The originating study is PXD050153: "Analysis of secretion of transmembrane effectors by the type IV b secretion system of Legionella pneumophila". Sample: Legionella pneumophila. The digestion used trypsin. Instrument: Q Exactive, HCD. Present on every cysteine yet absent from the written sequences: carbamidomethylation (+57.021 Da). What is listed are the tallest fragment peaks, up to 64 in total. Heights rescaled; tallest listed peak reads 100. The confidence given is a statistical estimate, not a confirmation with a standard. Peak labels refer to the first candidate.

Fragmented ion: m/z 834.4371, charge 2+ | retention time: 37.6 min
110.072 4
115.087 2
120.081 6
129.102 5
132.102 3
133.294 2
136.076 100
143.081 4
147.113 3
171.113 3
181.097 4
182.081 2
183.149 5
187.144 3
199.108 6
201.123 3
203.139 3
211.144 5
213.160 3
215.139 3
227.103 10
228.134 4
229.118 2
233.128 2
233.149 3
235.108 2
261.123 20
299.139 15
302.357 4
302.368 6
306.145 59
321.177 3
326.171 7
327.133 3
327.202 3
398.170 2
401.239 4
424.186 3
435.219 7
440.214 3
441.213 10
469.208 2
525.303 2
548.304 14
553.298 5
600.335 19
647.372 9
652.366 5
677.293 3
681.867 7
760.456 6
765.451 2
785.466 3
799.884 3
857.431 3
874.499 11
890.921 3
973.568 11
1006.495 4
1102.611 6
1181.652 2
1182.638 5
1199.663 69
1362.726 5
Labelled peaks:
147.113	y(1) +K
321.177	y(3) +SS
435.219	y(4) +N
548.304	y(5) +L
647.372	y(6) +V
760.456	y(7) +L
874.499	y(8) +N
973.568	y(9) +V
1102.611	y(10) +E
1199.663	y(11) +P
600.335	y(11)++
1362.726	y(12) +Y
681.867	y(12)++
143.081	b(2) +AA
306.145	b(3) +Y
469.208	b(4) +Y
129.102	y(1)-H2O
1181.652	y(11)-H2O
1182.638	y(11)-NH3
677.293	b(6)-H2O
115.087	a(2)
441.213	a(4)
199.108	internal PE-CO
201.123	internal EV-CO
213.160	internal LV
227.103	internal PE
228.134	internal NL
229.118	internal EV
233.128	internal YP-CO
235.108	internal AY
261.123	internal YP
299.139	internal YY-CO
326.171	internal PEV
327.133	internal YY
327.202	internal VNL
398.170	internal AYY
424.186	internal YYP
440.214	internal PEVN
553.298	internal PEVNL
652.366	internal PEVNLV
136.076	Imm-Y
Best candidate: AAYYPEVNLVLNSSK [0.99]
PTMs: none | Molecular formula: C76H118N18O24 | Calculated monoisotopic mass: 1666.8566 Da | Error: +1.8 ppm | Explained intensity: 85% | Bond coverage: 12 of 14 | Residues whose order the peaks leave open: none